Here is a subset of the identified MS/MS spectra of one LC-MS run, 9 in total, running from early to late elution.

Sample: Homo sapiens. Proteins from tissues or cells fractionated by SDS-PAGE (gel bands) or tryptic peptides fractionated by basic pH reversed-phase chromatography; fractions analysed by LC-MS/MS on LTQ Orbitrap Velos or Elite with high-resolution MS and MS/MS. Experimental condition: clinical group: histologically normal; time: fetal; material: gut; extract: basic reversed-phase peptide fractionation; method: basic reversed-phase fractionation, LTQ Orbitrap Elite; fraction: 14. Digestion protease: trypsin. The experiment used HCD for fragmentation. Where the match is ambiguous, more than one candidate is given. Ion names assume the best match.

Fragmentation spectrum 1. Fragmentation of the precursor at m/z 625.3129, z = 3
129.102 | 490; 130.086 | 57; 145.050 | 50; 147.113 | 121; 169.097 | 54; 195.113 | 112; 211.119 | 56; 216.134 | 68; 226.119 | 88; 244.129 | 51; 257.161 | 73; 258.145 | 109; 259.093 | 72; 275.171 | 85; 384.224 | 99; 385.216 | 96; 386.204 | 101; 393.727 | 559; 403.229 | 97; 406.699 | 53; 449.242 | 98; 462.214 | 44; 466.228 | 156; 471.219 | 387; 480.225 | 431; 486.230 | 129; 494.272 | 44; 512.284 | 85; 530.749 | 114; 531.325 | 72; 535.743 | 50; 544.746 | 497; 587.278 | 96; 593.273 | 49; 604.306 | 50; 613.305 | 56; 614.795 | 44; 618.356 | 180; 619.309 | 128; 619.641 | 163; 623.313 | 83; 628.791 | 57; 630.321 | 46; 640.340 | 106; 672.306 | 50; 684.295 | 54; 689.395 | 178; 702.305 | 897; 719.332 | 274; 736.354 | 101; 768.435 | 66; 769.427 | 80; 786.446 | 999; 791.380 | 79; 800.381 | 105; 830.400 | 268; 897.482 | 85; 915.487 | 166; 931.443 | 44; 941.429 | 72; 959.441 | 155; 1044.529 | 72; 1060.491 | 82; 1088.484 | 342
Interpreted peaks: {"y1-H2O": 129.10, "y1-NH3": 130.09, "y1": 147.11, "internal PA": 169.10, "b2-NH3": 211.12, "internal SK": 216.13, "internal DK": 244.13, "y2-H2O": 257.16, "y2-NH3": 258.15, "internal EE": 259.09, "y2": 275.17, "internal PASK": 384.22, "y7-NH3^2": 385.22, "y3-NH3": 386.20, "y7^2": 393.73, "y3": 403.23, "b7-H2O^2": 406.70, "y8-H2O^2": 449.24, "b8-H2O^2": 471.22, "b8^2": 480.23, "b4": 486.23, "internal PASKQ": 512.28, "y4": 531.33, "b9-H2O^2": 535.74, "b9^2": 544.75, "b5": 587.28, "b10^2": 593.27, "y5": 618.36, "prec-H2O^3": 619.31, "prec-NH3^3": 619.64, "b11^2": 628.79, "internal PASKQQ": 640.34, "b12^2": 672.31, "b6-H2O": 684.30, "y6": 689.40, "b6": 702.31, "b13^2": 736.35, "y7-H2O": 768.44, "y7-NH3": 769.43, "y7": 786.45, "b14-H2O^2": 791.38, "b14^2": 800.38, "b7": 830.40, "y8-H2O": 897.48, "y8": 915.49, "a8": 931.44, "b8-H2O": 941.43, "b8": 959.44, "y9": 1044.53, "a9": 1060.49, "b9": 1088.48}
Match: AREETDKEEPASKQQK
Conf.: confident
Protein: Lupus La protein (SSB, P05455)
Location: 385-400

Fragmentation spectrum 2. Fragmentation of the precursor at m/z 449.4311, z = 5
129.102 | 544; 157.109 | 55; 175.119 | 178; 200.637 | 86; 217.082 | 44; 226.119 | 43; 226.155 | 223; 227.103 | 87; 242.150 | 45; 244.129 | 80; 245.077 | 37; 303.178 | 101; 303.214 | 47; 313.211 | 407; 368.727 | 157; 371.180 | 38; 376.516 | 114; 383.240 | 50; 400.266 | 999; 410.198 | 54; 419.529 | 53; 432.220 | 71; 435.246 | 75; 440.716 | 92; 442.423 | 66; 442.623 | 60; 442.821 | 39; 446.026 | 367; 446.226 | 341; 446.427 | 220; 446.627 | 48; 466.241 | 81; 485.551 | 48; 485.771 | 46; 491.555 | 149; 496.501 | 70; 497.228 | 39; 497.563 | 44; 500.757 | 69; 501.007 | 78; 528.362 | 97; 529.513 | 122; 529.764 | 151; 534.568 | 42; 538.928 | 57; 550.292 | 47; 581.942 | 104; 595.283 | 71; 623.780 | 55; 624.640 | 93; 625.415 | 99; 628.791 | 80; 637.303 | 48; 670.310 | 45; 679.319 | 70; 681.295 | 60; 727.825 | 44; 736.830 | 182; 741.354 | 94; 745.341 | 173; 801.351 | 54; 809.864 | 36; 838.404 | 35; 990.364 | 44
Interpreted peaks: {"y1-H2O": 157.11, "y1": 175.12, "y3^2": 200.64, "internal TD": 217.08, "b2-H2O": 226.12, "internal PK": 226.16, "b2-NH3": 227.10, "b4-NH3^2": 242.15, "b2": 244.13, "internal DE": 245.08, "y2": 303.21, "y5^2": 313.21, "y6-H2O^2": 368.73, "y3-NH3": 383.24, "y3": 400.27, "y7^2": 435.25, "prec-NH3^5": 446.03, "prec-NH3^5 iso1": 446.23, "prec-NH3^5 iso2": 446.43, "prec-NH3^5 iso3": 446.63, "y8^2": 485.77, "b12^3": 497.23, "b12^3 iso1": 497.56, "y4": 528.36, "y13^3": 538.93, "y9^2": 550.29, "y14^3": 581.94, "y15^3": 624.64, "y5": 625.42, "b10-NH3^2": 628.79, "b10^2": 637.30, "b11-NH3^2": 679.32, "b12-NH3^2": 736.83, "b12^2": 745.34, "b13-NH3^2": 801.35, "b13^2": 809.86}
Match: KDKKEERDDETDEPKPKR
Conf.: confident
Protein: Cell division cycle and apoptosis regulator protein 1 (CCAR1, Q8IX12)
Location: 812-829

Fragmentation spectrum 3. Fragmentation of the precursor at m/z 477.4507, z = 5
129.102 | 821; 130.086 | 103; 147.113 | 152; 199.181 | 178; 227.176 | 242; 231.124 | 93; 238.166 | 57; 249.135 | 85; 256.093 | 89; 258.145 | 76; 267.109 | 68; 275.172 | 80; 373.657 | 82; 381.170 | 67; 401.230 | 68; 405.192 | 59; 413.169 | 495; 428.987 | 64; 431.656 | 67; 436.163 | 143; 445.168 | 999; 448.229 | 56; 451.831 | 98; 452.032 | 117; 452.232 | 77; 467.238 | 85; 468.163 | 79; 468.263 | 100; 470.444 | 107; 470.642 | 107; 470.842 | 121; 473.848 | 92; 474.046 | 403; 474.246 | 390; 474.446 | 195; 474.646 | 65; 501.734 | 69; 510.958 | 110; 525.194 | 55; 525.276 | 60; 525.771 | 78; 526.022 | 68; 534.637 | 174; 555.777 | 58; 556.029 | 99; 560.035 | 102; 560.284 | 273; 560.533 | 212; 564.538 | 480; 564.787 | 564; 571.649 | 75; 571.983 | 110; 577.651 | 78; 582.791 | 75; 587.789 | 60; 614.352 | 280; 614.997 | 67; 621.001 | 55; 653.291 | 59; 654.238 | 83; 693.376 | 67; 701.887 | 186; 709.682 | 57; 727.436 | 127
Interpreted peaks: {"y1-H2O": 129.10, "y1-NH3": 130.09, "y1": 147.11, "a2": 238.17, "b2-NH3": 249.14, "y2-NH3": 258.15, "y2": 275.17, "y18^5": 451.83, "y18^5 iso1": 452.03, "y18^5 iso2": 452.23, "y11^3": 468.26, "prec-H2O^5": 473.85, "prec-NH3^5": 474.05, "prec-NH3^5 iso1": 474.25, "prec-NH3^5 iso2": 474.45, "prec-NH3^5 iso3": 474.65, "y12^3": 510.96, "y13^3": 534.64, "y14^3": 577.65, "b5": 653.29, "y11-NH3^2": 693.38, "y11^2": 701.89}
Match: KHEEEEAKAEREKKEKEQK
Conf.: probable
Protein: Proteasome subunit alpha type-4 (PSMA4, P25789)
Location: 239-257

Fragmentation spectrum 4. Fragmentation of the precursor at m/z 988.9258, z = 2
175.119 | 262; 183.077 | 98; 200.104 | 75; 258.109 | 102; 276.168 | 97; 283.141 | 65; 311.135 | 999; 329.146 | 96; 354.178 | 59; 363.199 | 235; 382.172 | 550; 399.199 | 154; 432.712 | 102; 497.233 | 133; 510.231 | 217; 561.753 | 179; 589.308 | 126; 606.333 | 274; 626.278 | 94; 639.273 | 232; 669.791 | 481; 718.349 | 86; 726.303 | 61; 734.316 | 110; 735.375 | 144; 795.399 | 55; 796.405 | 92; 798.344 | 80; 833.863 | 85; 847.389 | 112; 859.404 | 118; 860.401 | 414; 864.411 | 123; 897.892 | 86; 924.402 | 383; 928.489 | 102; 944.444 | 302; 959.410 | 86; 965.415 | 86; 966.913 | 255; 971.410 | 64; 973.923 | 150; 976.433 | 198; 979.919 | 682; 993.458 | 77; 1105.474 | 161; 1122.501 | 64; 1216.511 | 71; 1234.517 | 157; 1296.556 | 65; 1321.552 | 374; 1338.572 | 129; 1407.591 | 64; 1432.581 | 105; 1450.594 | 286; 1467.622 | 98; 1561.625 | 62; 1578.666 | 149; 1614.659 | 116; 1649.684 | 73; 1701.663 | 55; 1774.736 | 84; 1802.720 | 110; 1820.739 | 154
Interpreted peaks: {"y1": 175.12, "b2": 183.08, "internal AQ": 200.10, "internal QE": 258.11, "y2": 276.17, "a3": 283.14, "b3": 311.14, "internal AQE": 329.15, "a4": 354.18, "y3": 363.20, "b4": 382.17, "internal AQAQ": 399.20, "y8^2": 497.23, "b5": 510.23, "y9^2": 561.75, "y5-NH3": 589.31, "y5": 606.33, "y10^2": 626.28, "b6": 639.27, "y11^2": 669.79, "y6-NH3": 718.35, "b7": 726.30, "y12^2": 734.32, "y6": 735.38, "y13^2": 798.34, "y14^2": 833.86, "y7-NH3": 847.39, "y7": 864.41, "y15^2": 897.89, "y16-H2O^2": 924.40, "y8-NH3": 976.43, "prec-H2O^2": 979.92, "y8": 993.46, "y9-NH3": 1105.47, "y9": 1122.50, "y10-NH3": 1234.52, "y11-NH3": 1321.55, "y11": 1338.57, "y12-NH3": 1450.59, "y12": 1467.62, "y13-NH3": 1578.67, "b14": 1614.66, "y14-NH3": 1649.68, "a16": 1774.74, "b16": 1802.72}
Match: [Gln->pyro-Glu]-QAQAQESEEEEESRSTR
Conf.: confident
Protein: DnaJ homolog subfamily C member 17 (DNAJC17, Q9NVM6)
Location: 106-122

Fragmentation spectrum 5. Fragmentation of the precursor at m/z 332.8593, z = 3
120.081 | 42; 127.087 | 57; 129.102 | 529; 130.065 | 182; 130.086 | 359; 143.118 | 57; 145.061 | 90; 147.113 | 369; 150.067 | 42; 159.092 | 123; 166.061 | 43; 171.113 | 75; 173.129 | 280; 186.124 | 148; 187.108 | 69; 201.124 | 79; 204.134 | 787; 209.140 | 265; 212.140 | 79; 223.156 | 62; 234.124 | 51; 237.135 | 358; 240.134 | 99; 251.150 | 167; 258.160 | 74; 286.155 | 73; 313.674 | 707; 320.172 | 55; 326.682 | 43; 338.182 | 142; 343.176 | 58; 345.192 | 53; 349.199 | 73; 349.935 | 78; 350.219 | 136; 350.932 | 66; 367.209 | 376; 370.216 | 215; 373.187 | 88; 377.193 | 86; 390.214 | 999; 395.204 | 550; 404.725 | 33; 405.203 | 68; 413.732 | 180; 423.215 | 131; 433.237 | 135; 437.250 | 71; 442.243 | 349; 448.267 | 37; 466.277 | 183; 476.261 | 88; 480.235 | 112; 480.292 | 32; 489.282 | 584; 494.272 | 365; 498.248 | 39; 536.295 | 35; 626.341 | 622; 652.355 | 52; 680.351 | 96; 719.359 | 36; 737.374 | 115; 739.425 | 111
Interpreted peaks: {"y1-H2O": 129.10, "y1-NH3": 130.09, "a2": 143.12, "internal GS": 145.06, "y1": 147.11, "imm W": 159.09, "b2": 171.11, "internal SL-CO": 173.13, "y2-H2O": 186.12, "y2-NH3": 187.11, "internal SL": 201.12, "y2": 204.13, "internal HV-CO": 209.14, "internal LH-CO": 223.16, "internal HV": 237.14, "b3-H2O": 240.13, "internal LH": 251.15, "internal VW-CO": 258.16, "internal VW": 286.16, "y5^2": 313.67, "internal SLH-H2O": 320.17, "internal SLH": 338.18, "internal VWG": 343.18, "internal LHV": 350.22, "y6^2": 370.22, "y3-NH3": 373.19, "y3": 390.21, "internal GSLH": 395.20, "y7-H2O^2": 404.73, "y7^2": 413.73, "internal HVW": 423.22, "y8-H2O^2": 433.24, "internal SLHV": 437.25, "y8^2": 442.24, "internal HVWG": 480.24, "y4": 489.28, "internal LHVW": 536.30, "y5": 626.34, "y6": 739.43}
Match: LGSLHVWGK
Conf.: confident
Protein: Sucrase-isomaltase, intestinal (SI, P14410)
Location: 1769-1777

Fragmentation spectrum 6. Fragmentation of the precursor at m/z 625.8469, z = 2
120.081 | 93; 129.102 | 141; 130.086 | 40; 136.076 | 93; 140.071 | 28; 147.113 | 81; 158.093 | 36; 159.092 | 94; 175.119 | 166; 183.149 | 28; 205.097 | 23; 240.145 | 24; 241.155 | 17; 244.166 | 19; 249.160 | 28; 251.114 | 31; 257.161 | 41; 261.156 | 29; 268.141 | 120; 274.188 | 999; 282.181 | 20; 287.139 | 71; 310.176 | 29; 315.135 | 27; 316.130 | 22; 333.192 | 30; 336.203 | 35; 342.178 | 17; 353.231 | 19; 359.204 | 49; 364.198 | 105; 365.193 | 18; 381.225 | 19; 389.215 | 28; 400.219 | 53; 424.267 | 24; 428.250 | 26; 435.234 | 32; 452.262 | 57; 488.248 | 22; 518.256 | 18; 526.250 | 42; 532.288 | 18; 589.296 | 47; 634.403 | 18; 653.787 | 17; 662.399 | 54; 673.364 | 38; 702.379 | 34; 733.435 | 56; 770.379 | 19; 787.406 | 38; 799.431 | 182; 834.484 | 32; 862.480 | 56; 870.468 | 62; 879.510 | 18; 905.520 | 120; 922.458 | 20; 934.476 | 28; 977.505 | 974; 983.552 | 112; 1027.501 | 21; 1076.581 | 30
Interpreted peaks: {"y1-NH3": 158.09, "y1": 175.12, "a2": 240.15, "b2-NH3": 251.11, "y2-NH3": 257.16, "b2": 268.14, "y2": 274.19, "internal LAP": 282.18, "a3": 353.23, "b3-NH3": 364.20, "b3": 381.23, "y3": 389.22, "y7^2": 400.22, "a4": 424.27, "b4-NH3": 435.23, "b4": 452.26, "y4": 518.26, "internal PLAED": 526.25, "b5-NH3": 532.29, "y5": 589.30, "a6": 634.40, "b6": 662.40, "y6": 702.38, "b7": 733.44, "y7": 799.43, "a8": 834.48, "b8": 862.48, "y8": 870.47, "b9": 977.51, "y9": 983.55, "b10": 1076.58}
Match: [Gln->pyro-Glu]-QRLAPLAEDVR
Conf.: confident
Protein: Apolipoprotein A-IV (APOA4, P06727)
Location: 265-275

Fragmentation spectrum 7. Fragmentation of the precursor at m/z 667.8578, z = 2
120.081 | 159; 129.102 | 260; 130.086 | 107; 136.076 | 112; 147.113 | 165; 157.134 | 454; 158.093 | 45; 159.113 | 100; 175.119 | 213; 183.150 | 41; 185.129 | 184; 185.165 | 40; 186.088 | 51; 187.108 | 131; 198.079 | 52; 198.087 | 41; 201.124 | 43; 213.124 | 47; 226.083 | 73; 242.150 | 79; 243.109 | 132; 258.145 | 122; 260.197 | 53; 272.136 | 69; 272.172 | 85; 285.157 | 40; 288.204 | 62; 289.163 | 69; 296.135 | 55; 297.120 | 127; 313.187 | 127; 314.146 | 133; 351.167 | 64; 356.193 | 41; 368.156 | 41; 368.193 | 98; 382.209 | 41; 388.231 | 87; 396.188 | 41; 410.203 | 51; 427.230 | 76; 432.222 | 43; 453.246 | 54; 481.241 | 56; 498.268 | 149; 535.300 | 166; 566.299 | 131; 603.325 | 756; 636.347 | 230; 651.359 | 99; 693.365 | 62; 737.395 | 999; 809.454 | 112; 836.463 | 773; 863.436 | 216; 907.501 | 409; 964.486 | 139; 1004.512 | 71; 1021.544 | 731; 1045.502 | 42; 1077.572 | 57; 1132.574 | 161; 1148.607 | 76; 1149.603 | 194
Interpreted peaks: {"imm F": 120.08, "a2": 157.13, "y1-NH3": 158.09, "y1": 175.12, "b2": 185.13, "internal NA": 186.09, "internal VT": 201.12, "internal LQ": 242.15, "internal QN": 243.11, "y2-NH3": 272.14, "internal NAV": 285.16, "y2": 289.16, "b3": 313.19, "internal QNA": 314.15, "internal LQN": 356.19, "y3": 388.23, "b4-NH3": 410.20, "b4": 427.23, "b5-NH3": 481.24, "b5": 498.27, "y4": 535.30, "y10-H2O^2": 566.30, "y5": 636.35, "y6": 737.40, "y7": 836.46, "y8": 907.50, "y9-NH3": 1004.51, "y9": 1021.54, "y10-NH3": 1132.57, "y10": 1149.60}
Match: ALQNAVTTFVNR as its M+1 isotope
Conf.: probable
Protein: Hepatocyte growth factor-regulated tyrosine kinase substrate (HGS, O14964)
Location: 411-422

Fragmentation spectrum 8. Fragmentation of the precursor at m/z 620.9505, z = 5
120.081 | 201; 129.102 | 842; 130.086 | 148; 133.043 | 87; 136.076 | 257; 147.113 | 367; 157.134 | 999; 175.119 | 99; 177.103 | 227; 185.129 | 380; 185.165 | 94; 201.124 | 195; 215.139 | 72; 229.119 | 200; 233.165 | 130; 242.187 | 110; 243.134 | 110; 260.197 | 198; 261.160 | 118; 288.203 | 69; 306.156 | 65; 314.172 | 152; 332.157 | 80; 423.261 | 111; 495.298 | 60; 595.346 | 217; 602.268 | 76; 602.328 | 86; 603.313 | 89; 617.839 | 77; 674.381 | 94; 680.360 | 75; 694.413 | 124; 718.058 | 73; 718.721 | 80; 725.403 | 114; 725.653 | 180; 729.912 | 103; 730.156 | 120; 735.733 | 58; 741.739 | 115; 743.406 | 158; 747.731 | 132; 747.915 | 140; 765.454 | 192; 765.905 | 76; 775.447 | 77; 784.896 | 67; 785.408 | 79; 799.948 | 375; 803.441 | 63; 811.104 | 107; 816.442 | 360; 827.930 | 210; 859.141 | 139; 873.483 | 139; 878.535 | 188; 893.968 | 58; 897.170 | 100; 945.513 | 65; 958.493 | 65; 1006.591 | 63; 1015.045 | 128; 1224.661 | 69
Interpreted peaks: {"y1-H2O": 129.10, "y1-NH3": 130.09, "imm Y": 136.08, "y1": 147.11, "a2": 157.13, "b2": 185.13, "y2-H2O": 242.19, "y2": 260.20, "internal PAH": 306.16, "b3": 314.17, "y3": 423.26, "y5": 595.35, "y6": 694.41, "y7": 765.45, "y8": 878.54, "y15^2": 893.97, "y9": 1006.59}
Match: ALEVIKPAHILQEKEEQHQLAVTAYLK as its M+1 isotope
Conf.: probable
Protein: Eukaryotic translation initiation factor 3 subunit A (EIF3A, Q14152)
Location: 533-559

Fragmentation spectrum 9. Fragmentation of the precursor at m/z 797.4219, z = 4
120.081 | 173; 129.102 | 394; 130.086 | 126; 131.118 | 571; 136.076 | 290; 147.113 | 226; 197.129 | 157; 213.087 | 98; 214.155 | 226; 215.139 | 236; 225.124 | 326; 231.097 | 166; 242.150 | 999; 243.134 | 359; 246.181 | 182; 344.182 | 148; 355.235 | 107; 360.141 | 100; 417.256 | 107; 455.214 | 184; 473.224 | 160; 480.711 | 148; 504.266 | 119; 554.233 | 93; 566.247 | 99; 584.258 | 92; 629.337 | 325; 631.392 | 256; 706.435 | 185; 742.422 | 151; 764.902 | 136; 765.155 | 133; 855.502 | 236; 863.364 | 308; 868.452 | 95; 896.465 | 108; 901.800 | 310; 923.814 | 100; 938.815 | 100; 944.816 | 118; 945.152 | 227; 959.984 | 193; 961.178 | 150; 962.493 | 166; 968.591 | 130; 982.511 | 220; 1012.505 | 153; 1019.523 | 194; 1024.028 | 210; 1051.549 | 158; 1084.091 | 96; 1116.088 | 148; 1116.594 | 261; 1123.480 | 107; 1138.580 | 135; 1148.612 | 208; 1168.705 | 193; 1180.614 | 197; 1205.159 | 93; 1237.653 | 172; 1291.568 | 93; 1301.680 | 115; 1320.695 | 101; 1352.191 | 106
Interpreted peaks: {"imm F": 120.08, "y1-H2O": 129.10, "y1-NH3": 130.09, "y1": 147.11, "a2": 214.16, "b2-NH3": 225.12, "b2": 242.15, "y2": 246.18, "internal LET": 344.18, "b3": 355.24, "internal ETE": 360.14, "internal LETE": 473.22, "y4": 504.27, "y22^3": 901.80, "y23^3": 944.82, "y23^3 iso1": 945.15, "y15^2": 959.98, "y24^3": 982.51, "y8": 1012.51, "b17^2": 1024.03, "y18-CH4SO^2": 1084.09, "y18^2": 1116.09, "y18^2 iso1": 1116.59, "y19-CH4SO^2": 1148.61, "y19^2": 1180.61, "y21^2": 1301.68, "y22^2": 1352.19}
Match: LQLETEIEALKEELLFM[Oxidation]KKNHEEEVK
Conf.: probable
Protein: Keratin, type I cytoskeletal 18 (KRT18, P05783)
Location: 197-222